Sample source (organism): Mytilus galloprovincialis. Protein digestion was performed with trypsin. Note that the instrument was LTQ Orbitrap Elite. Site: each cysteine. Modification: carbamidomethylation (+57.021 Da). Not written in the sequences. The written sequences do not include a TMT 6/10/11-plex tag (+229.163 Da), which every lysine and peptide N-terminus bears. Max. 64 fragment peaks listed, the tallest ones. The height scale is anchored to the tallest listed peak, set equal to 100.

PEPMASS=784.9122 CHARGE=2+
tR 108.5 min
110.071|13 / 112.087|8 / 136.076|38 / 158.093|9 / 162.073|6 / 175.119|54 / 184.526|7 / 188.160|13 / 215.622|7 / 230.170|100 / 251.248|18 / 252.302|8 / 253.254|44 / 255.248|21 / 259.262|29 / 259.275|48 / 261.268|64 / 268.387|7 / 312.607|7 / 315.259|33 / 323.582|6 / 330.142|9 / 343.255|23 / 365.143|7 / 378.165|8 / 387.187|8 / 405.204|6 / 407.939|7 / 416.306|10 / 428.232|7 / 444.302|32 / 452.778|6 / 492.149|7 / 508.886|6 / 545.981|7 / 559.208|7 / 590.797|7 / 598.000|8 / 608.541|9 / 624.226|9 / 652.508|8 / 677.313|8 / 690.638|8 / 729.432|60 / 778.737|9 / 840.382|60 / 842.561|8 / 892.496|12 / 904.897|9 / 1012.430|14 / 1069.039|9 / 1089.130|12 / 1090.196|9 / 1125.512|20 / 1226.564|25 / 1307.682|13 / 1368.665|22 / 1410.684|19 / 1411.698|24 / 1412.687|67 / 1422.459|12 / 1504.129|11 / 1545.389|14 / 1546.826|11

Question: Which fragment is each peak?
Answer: y1 (175.119) | y7 (677.313) | y8 (840.382) | y10 (1012.430) | y11 (1125.512) | y12 (1226.564) | b1 (343.255) | b2 (444.302) | b5 (729.432) | b6 (892.496) | y1-NH3 (158.093) | y3-NH3 (330.142) | a1 (315.259) | a2 (416.306) | int. TIGD (387.187) | Imm-R-NH3 (112.087) | Imm-Y (136.076) | cleaved tag (230.170)

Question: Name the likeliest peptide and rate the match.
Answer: LTIGDYTGTAGDR
ID confidence: almost certain, 99%